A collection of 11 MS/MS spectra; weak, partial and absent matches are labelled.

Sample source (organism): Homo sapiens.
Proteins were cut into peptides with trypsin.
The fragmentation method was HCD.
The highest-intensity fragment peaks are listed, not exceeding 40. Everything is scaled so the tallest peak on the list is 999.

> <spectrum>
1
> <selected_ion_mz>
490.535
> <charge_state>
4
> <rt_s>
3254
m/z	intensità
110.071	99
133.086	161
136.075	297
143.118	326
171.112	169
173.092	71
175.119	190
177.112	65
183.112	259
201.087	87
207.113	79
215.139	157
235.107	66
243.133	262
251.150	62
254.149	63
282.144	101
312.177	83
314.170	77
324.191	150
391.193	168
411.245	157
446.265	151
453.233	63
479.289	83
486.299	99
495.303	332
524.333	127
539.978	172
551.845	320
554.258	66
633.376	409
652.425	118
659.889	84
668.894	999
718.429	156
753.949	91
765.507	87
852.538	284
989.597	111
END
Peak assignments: [(175.119, "y1 +R"), (312.177, "y2 +H"), (411.245, "y3 +V"), (524.333, "y4 +I"), (652.425, "y5 +K"), (765.507, "y6 +L"), (852.538, "y7 +S"), (989.597, "y8 +H"), (495.303, "y8 2+"), (551.845, "y9 2+ +L"), (633.376, "y10 2+ +Y"), (668.894, "y11 2+ +A"), (446.265, "y11 3+"), (718.429, "y12 2+ +V"), (479.289, "y12 3+"), (753.949, "y13 2+ +A"), (324.191, "b3 +(-17.03)-QVL"), (453.233, "b4 +E"), (486.299, "y8-H2O 2+"), (659.889, "y11-H2O 2+"), (183.112, "a2"), (143.118, "AV-CO internal"), (171.112, "AV internal"), (173.092, "EA-CO internal"), (201.087, "EA internal"), (207.113, "AY-CO internal"), (215.139, "LE-CO internal"), (235.107, "AY internal"), (243.133, "LE internal"), (251.150, "LH internal"), (314.170, "LEA internal"), (110.071, "H immonium"), (136.075, "Y immonium")]
Possible identities: {"(-17.03)-QVLEAVAYLHSLKIVHR": 0.99}
Modified residues: cyclisation to pyroglutamate on the N-terminus
Protein match: CaM kinase-like vesicle-associated protein (CAMKV, Q8NCB2)
Location: 128-144

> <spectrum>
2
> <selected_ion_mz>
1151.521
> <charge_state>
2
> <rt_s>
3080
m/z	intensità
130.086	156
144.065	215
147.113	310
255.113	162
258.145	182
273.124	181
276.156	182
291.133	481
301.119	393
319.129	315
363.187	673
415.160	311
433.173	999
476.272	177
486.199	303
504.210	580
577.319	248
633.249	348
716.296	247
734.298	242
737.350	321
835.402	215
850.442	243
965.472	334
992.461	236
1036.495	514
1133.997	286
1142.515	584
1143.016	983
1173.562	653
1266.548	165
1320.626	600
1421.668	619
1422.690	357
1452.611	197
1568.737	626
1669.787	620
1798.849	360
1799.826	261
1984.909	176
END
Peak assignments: [(147.113, "y1 +K"), (276.156, "y2 +E"), (363.187, "y3 +S"), (476.272, "y4 +L"), (577.319, "y5 +T"), (737.350, "y6 +C(+57.02)"), (850.442, "y7 +I"), (965.472, "y8 +D"), (1036.495, "y9 +A"), (1173.562, "y10 +H"), (1320.626, "y11 +F"), (1421.668, "y12 +T"), (1568.737, "y13 +F"), (1669.787, "y14 +T"), (835.402, "y14 2+"), (1798.849, "y15 +E"), (992.461, "y17 2+ +NA"), (319.129, "b2 +(+42.01)-EF"), (433.173, "b3 +N"), (504.210, "b4 +A"), (633.249, "b5 +E"), (734.298, "b6 +T"), (1266.548, "b10"), (1452.611, "b12 +AD"), (130.086, "y1-NH3"), (258.145, "y2-H2O"), (301.119, "b2-H2O"), (415.160, "b3-H2O"), (486.199, "b4-H2O"), (716.296, "b6-H2O"), (144.065, "a1"), (291.133, "a2"), (1142.515, "prec-H2O 2+"), (1143.016, "prec-NH3 2+")]
Possible identities: {"(+42.01)-EFNAETFTFHADIC(+57.02)TLSEK": 0.99}
Modified residues: acetylation on the N-terminus and carbamidomethylation on C14
Protein match: Albumin (ALB, P02768)
Location: 525-543

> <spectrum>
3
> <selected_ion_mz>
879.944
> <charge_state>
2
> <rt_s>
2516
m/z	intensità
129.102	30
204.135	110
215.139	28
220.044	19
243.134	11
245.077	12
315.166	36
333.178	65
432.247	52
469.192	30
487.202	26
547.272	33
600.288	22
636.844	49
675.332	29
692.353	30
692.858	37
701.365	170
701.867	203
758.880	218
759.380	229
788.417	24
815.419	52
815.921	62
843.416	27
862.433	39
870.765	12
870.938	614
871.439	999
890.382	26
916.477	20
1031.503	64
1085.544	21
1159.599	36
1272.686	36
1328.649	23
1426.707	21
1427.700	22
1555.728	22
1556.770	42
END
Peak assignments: [(204.135, "y2 +GK"), (333.178, "y3 +E"), (432.247, "y4 +V"), (547.272, "y5 +D"), (675.332, "y6 +Q"), (788.417, "y7 +I"), (916.477, "y8 +Q"), (1031.503, "y9 +D"), (1159.599, "y10 +K"), (1272.686, "y11 +L"), (636.844, "y11 2+"), (701.365, "y12 2+ +E"), (758.880, "y13 2+ +N(+0.98)"), (815.419, "y14 2+ +L"), (243.134, "b2 +EL"), (487.202, "b4 +N(+0.98)E"), (600.288, "b5 +L"), (843.416, "b7 +KD"), (1426.707, "b12"), (129.102, "y1-H2O"), (315.166, "y3-H2O"), (692.353, "y12-H2O 2+"), (692.858, "y12-NH3 2+"), (469.192, "b4-H2O"), (215.139, "a2"), (870.938, "prec-H2O 2+"), (245.077, "N(+0.98)E internal"), (701.867, "y12 2+ M+1"), (759.380, "y13 2+ M+1"), (815.921, "y14 2+ M+1"), (871.439, "prec-H2O 2+ M+1"), (1427.700, "b12 M+1")]
Possible identities: {"ELN(+0.98)ELKDQIQDVEGK": 0.99}
Modified residues: deamidation on N3
Protein match: Leucine-rich repeat flightless-interacting protein 1 (LRRFIP1, Q32MZ4)
Location: 138-152

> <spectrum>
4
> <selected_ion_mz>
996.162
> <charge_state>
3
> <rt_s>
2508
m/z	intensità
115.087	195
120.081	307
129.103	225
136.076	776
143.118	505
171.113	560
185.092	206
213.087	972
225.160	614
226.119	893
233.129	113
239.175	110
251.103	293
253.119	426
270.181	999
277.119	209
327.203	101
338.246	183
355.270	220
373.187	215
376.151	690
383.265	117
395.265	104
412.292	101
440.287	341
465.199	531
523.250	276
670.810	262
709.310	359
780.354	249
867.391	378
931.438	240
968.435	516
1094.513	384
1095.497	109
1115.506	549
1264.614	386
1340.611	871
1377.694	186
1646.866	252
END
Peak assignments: [(523.250, "y4"), (709.310, "y6 +GE"), (780.354, "y7 +A"), (867.391, "y8 +S"), (968.435, "y9 +T"), (1115.506, "y10 +F"), (1340.611, "y12 +PQ"), (670.810, "y12 2+"), (171.113, "b2 +GL"), (270.181, "b3 +V"), (383.265, "b4 +L"), (440.287, "b5 +G"), (1646.866, "b15"), (129.103, "y1-H2O"), (143.118, "a2"), (355.270, "a4"), (412.292, "a5"), (226.119, "PQ internal"), (251.103, "YS internal"), (373.187, "PQF internal"), (120.081, "F immonium"), (136.076, "Y immonium")]
Possible identities: {"GLVLGIYSKEKEDDVPQFTSAGENFDK": 0.90}
Modified residues: none
Protein match: Cytosol aminopeptidase (LAP3, P28838)
Location: 35-61

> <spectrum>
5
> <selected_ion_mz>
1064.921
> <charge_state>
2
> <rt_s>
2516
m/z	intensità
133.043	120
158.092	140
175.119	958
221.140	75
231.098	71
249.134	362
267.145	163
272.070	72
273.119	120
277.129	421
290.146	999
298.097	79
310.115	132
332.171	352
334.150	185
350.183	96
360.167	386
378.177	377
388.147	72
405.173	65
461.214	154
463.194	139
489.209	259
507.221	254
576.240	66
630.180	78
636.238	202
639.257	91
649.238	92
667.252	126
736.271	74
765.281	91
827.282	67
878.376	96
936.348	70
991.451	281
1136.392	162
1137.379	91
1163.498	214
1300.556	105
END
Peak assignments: [(175.119, "y1 +R"), (290.146, "y2 +D"), (405.173, "y3 +D"), (636.238, "y5 +C(+57.02)A"), (765.281, "y6 +E"), (991.451, "y8 +LL"), (1163.498, "y10 +GD"), (1300.556, "y11 +H"), (158.092, "y1-NH3"), (273.119, "y2-NH3"), (388.147, "y3-NH3"), (231.098, "TE internal"), (298.097, "C(+57.02)H internal"), (310.115, "HGD internal"), (133.043, "C(cam) immonium")]
Possible identities: {"(+42.01)-VHTEC(+57.02)C(+57.02)HGDLLEC(+57.02)ADDR": 0.99}
Modified residues: acetylation on the N-terminus, carbamidomethylation on C5, carbamidomethylation on C6 and carbamidomethylation on C13
Protein match: Albumin (ALB, P02768)
Location: 265-281

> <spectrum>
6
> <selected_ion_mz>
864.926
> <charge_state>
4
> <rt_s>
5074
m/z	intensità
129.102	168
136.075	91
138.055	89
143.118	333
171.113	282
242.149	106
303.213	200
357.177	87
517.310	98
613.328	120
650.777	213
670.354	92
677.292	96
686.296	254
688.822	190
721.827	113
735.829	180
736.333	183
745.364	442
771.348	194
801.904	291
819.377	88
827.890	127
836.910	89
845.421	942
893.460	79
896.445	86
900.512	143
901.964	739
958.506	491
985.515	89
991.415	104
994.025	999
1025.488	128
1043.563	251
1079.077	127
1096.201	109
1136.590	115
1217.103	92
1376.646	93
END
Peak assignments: [(303.213, "y2 +RK"), (517.310, "y4 +VD"), (900.512, "y7 +HFV"), (1376.646, "y11"), (688.822, "y11 2+"), (745.364, "y12 2+ +I"), (801.904, "y13 2+ +L"), (845.421, "y14 2+ +S"), (901.964, "y15 2+ +L"), (958.506, "y16 2+ +L"), (994.025, "y17 2+ +A"), (1043.563, "y18 2+ +V"), (1079.077, "y19 2+ +A"), (1136.590, "y20 2+ +D"), (1096.201, "y29 3+"), (171.113, "b2 +GL"), (242.149, "b3 +A"), (357.177, "b4 +D"), (613.328, "b6 +KQ"), (670.354, "b7 +G"), (896.445, "b9 +PE"), (1025.488, "b10 +E"), (650.777, "b12 2+ +C(+57.02)D"), (686.296, "b13 2+ +A"), (735.829, "b14 2+ +V"), (771.348, "b15 2+ +A"), (827.890, "b16 2+ +L"), (129.102, "y1-H2O"), (836.910, "y14-NH3 2+"), (985.515, "y17-NH3 2+"), (677.292, "b13-H2O 2+"), (819.377, "b16-NH3 2+"), (143.118, "a2"), (736.333, "b14 2+ M+1")]
Possible identities: {"GLADKQGPEEC(+57.02)DAVALLSLINSC(+57.02)DHFVVDRK": 0.99}
Modified residues: carbamidomethylation on C11 and carbamidomethylation on C23
Protein match: Uncharacterized protein CXorf38 (CXorf38, Q8TB03)
Location: 123-153

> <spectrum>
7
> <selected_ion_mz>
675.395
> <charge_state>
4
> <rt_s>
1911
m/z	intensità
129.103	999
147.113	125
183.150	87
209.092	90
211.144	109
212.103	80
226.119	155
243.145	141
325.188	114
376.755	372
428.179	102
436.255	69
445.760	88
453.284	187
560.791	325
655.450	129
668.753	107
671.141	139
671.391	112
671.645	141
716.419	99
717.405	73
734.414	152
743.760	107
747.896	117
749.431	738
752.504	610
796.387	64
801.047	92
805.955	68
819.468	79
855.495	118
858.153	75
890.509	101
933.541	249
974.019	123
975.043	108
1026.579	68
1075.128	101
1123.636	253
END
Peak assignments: [(147.113, "y1 +K"), (655.450, "y6"), (752.504, "y7 +P"), (376.755, "y7 2+"), (805.955, "y14 2+"), (855.495, "y15 2+ +V"), (933.541, "y17 2+ +GV"), (1026.579, "y19 2+ +SV"), (1075.128, "y20 2+ +P"), (1123.636, "y21 2+ +P"), (749.431, "y21 3+"), (819.468, "y23 3+ +PL"), (243.145, "b2 +KN"), (453.284, "b4 +PL"), (734.414, "b7 +PPS"), (890.509, "b9 +VG"), (445.760, "b9 2+"), (974.019, "b18 2+"), (129.103, "y1-H2O"), (226.119, "b2-NH3"), (436.255, "b4-NH3"), (716.419, "b7-H2O"), (717.405, "b7-NH3"), (671.141, "prec-NH3 4+"), (183.150, "PL-CO internal"), (211.144, "PL internal"), (212.103, "NP internal"), (325.188, "NPL internal"), (671.391, "prec-NH3 4+ M+1"), (671.645, "prec-NH3 4+ M+2")]
Possible identities: {"KNPLPPSVGVVDKKEETQPPVALKK": 0.99}
Modified residues: none
Protein match: SERPINE1 mRNA-binding protein 1 (SERBP1, Q8NC51)
Location: 79-103

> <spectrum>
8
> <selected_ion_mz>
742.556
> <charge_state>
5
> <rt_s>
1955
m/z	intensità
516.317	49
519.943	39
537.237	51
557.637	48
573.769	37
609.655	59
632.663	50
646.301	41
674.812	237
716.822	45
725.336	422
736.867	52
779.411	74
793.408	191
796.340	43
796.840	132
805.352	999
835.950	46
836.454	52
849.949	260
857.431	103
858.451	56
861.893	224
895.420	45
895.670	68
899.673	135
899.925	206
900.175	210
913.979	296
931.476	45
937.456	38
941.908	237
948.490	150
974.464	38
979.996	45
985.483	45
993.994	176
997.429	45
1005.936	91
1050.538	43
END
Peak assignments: [(646.301, "y10 2+"), (674.812, "y11 2+ +G"), (725.336, "y12 2+ +T"), (805.352, "y13 2+ +C(+57.02)"), (537.237, "y13 3+"), (861.893, "y14 2+ +I"), (941.908, "y15 2+ +C(+57.02)"), (1005.936, "y16 2+ +Q"), (974.464, "y24 3+"), (736.867, "b13 2+"), (793.408, "b14 2+ +L"), (849.949, "b15 2+ +L"), (913.979, "b16 2+ +Q"), (609.655, "b16 3+"), (993.994, "b17 2+ +C(+57.02)"), (1050.538, "b18 2+ +I"), (716.822, "y12-NH3 2+"), (796.340, "y13-H2O 2+"), (796.840, "y13-NH3 2+"), (997.429, "y16-NH3 2+"), (985.483, "b17-NH3 2+")]
Possible identities: {"IGDTWSKKDNRGNLLQC(+57.02)IC(+57.02)TGNGRGEWKC(+57.02)ER": 0.90}
Modified residues: carbamidomethylation on C17, carbamidomethylation on C19 and carbamidomethylation on C29
Protein match: Fibronectin (FN1, P02751)
Location: 242-272

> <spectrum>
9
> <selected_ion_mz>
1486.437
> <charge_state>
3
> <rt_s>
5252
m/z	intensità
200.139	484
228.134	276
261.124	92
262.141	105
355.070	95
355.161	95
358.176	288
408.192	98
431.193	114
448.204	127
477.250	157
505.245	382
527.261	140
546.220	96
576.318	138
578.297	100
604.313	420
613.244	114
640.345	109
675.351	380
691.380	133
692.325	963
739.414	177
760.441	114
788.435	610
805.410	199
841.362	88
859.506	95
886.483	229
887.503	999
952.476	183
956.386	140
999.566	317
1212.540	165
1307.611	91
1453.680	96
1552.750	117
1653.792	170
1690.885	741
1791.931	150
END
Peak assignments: [(262.141, "y2 +DK"), (448.204, "y4 +AD"), (692.325, "y6 +PF"), (805.410, "y7 +L"), (952.476, "y8 +F"), (1690.885, "y15"), (1791.931, "y16 +T"), (228.134, "b2 +NI"), (200.139, "a2"), (355.161, "PQE internal"), (358.176, "PPY internal"), (408.192, "PYF internal"), (431.193, "PFAD internal"), (505.245, "PPYF internal"), (527.261, "PPGFQ internal"), (546.220, "PFADD internal"), (578.297, "PYFVA internal"), (604.313, "PPYFV internal"), (613.244, "PQEEE internal"), (640.345, "PPGFQL internal"), (675.351, "PPYFVA internal"), (691.380, "PYFVAL internal")]
Possible identities: {"NIPPYFVALVPQEEELDDQKIQVTPPGFQLVFLPFADDK": 0.60, "something unlisted": 0.40}

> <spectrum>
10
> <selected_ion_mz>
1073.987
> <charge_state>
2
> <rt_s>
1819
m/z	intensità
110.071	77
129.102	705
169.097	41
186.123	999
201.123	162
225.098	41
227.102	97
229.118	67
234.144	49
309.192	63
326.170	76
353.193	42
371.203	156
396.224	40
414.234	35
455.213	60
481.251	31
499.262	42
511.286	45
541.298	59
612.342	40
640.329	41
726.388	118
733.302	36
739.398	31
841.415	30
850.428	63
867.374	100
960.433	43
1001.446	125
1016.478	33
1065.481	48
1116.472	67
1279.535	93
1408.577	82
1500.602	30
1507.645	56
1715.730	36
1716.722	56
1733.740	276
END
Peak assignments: [(234.144, "y2 +SK"), (371.203, "y3 +H"), (499.262, "y4 +Q"), (612.342, "y5 +L"), (726.388, "y6 +N"), (841.415, "y7 +D"), (1001.446, "y8 +C(+57.02)"), (1116.472, "y9 +D"), (1279.535, "y10 +Y"), (1408.577, "y11 +E"), (1507.645, "y12 +V"), (1733.740, "y14 +PE"), (867.374, "y14 2+"), (1016.478, "y17 2+ +IGK"), (229.118, "b2 +DI"), (414.234, "b4 +GK"), (511.286, "b5 +P"), (640.329, "b6 +E"), (739.398, "b7 +V"), (129.102, "y1-H2O"), (353.193, "y3-H2O"), (481.251, "y4-H2O"), (1715.730, "y14-H2O"), (1716.722, "y14-NH3"), (396.224, "b4-H2O"), (850.428, "b8-H2O"), (201.123, "a2"), (1065.481, "prec-NH3 2+"), (186.123, "GK internal"), (225.098, "HS internal"), (227.102, "PE internal"), (326.170, "PEV internal"), (455.213, "PEVE internal"), (733.302, "PEVEYD internal"), (110.071, "H immonium")]
Possible identities: {"DIGKPEVEYDC(+57.02)DNLQHSK": 0.99}
Modified residues: carbamidomethylation on C11
Protein match: E3 ubiquitin-protein ligase TRIM33 (TRIM33, Q9UPN9)
Location: 933-950

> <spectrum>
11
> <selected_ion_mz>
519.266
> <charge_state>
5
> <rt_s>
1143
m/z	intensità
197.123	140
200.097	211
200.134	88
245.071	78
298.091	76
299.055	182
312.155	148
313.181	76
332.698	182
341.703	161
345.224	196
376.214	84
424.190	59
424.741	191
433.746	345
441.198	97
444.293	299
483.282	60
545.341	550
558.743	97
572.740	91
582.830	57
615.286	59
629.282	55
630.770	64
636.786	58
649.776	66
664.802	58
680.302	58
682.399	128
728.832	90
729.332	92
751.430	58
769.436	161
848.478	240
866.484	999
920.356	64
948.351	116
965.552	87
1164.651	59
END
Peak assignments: [(345.224, "y3 +VAR"), (444.293, "y4 +V"), (545.341, "y5 +T"), (682.399, "y6 +H"), (341.703, "y6 2+"), (769.436, "y7 +S"), (866.484, "y8 +P"), (433.746, "y8 2+"), (965.552, "y9 +V"), (483.282, "y9 2+"), (1164.651, "y11 +AQ"), (582.830, "y11 2+"), (332.698, "y6-H2O 2+"), (376.214, "y7-H2O 2+"), (848.478, "y8-H2O"), (424.741, "y8-H2O 2+"), (649.776, "b10-NH3 2+"), (312.155, "PVD internal"), (441.198, "PVDE internal")]
Possible identities: {"(+43.01)-KPVDEYKDC(+57.02)HLAQVPSHTVVAR": 0.90}
Modified residues: carbamylation on the N-terminus and carbamidomethylation on C9
Protein match: Serotransferrin (TF, P02787)
Location: 252-273